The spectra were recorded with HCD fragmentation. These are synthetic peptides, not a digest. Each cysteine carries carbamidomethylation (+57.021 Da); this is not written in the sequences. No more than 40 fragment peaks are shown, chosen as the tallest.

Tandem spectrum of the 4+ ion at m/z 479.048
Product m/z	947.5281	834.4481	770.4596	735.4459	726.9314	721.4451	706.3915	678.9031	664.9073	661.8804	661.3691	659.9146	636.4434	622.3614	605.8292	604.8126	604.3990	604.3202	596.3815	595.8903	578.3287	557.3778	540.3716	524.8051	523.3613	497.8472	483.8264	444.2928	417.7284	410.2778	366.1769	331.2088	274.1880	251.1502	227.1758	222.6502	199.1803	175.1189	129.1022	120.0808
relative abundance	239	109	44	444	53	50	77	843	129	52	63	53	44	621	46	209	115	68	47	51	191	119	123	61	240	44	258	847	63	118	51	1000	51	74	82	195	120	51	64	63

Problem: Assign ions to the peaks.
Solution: 331.2088 y3; 444.2928 y4; 678.9031 b12^2; 622.3614 b11^2; 735.4459 b13^2; 483.8264 y9^2; 523.3613 int PKAII; 947.5281 b8; 222.6502 y4^2; 578.3287 b5; 540.3716 y10^2; 199.1803 int II-28; 557.3778 y5; 410.2778 int LPKA; 604.3990 y11^2; 834.4481 b7; 227.1758 int II; 706.3915 b6; 251.1502 b2; 417.7284 b7^2; 659.9146 y12-17^2; 726.9314 b13-17^2; 274.1880 y2; 595.8903 y11-17^2; 366.1769 b3; 175.1189 y1; 636.4434 int PKAIII

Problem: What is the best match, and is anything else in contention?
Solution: LHDLVQQLPKAIIIGVR
Match confidence: very strong
Other candidates: nothing close

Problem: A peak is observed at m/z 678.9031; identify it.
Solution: Assignment for m/z 678.9031: b12^2, i.e. the first 12 residues (LHDLVQQLPKAI), charge 2+.

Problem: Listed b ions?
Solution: b2, b3, b5, b6, b7, b8, b11, b12 and b13.

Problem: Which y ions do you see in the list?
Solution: y1, y2, y3, y4, y5, y9, y10 and y11.